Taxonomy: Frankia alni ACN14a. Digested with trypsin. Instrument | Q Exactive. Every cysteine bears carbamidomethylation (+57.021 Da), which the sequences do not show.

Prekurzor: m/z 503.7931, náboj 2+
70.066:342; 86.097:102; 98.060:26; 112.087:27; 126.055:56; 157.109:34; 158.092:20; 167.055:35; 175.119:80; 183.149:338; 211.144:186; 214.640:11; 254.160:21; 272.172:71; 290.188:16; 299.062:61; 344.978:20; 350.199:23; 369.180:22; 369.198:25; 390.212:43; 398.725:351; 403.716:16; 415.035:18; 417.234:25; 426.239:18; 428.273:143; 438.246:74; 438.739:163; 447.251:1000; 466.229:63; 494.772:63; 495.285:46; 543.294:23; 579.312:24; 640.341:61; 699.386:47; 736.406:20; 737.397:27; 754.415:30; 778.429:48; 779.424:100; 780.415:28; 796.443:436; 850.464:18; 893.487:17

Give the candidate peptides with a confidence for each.
LPPGVDRPR
Assignment confidence: very high

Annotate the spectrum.
y1+: 175.12
y2+: 272.17
y3+: 428.27
y4+: 543.29
y6+: 699.39
y6++: 350.20
y7+: 796.44
y7++: 398.73
y8+: 893.49
y8++: 447.25
b2+: 211.14
b6+: 579.31
y1-H2O+: 157.11
y1-NH3+: 158.09
y2-H2O+: 254.16
y7-H2O+: 778.43
y7-NH3++: 390.21
y8-H2O++: 438.25
y8-NH3++: 438.74
b3-H2O+: 290.19
a2+: 183.15
precursor-NH3++: 495.29
PPGVD internal: 466.23
Imm-P: 70.07
Imm-L/I: 86.10
Imm-R-NH3: 112.09